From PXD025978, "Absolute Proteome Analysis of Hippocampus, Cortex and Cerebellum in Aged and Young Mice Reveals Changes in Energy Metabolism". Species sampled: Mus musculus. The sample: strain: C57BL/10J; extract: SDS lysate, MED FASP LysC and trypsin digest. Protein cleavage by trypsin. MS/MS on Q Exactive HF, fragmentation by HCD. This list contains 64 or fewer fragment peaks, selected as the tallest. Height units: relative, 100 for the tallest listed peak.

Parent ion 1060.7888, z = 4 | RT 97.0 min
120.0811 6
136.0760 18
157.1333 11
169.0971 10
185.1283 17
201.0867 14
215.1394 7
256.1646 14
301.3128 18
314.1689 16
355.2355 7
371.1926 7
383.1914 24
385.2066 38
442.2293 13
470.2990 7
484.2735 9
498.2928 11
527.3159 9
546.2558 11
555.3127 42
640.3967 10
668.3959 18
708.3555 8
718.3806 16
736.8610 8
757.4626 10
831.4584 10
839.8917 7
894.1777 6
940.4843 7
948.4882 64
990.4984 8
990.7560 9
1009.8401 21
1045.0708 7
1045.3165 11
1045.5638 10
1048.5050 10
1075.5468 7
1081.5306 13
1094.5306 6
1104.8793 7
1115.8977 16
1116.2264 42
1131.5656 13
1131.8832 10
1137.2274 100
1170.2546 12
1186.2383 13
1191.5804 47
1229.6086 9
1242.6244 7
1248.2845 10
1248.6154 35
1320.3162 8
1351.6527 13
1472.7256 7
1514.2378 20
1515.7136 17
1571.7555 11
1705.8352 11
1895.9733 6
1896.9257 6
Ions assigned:
mz,ion
136.08,imm Y
157.13,a2
169.10,int PA
185.13,b2
201.09,int AE
256.16,b3
314.17,int IAE
371.19,int AELG
383.19,int PAVD
385.21,b4
470.30,a5
498.29,b5
527.32,a6
555.31,b6
640.40,a7
668.40,b7
708.36,y12++
736.86,y13++
757.46,y7
831.46,b8
948.49,y17++
1009.84,y27+++
1104.88,y30+++
1137.23,y31+++
1191.58,y32+++
1248.28,y34+++
1248.62,y22-H2O++
1351.65,y24++
1472.73,y13
1514.24,y27++
1571.76,y28++
1895.97,y17
1896.93,b35-NH3++
Likeliest peptide: AIAELGIYPAVDPLDSTSRIM(+15.99)DPNIVGNEHYDVARGVQK
Confidence in the match: 90%
Calculated monoisotopic mass: 4239.1270 Da | Intensity explained: 65% | Bond coverage: 15 of 38 | From protein: ATP synthase F(1) complex catalytic subunit beta, mitochondrial (Atp5f1b, P56480) | Location: 388-426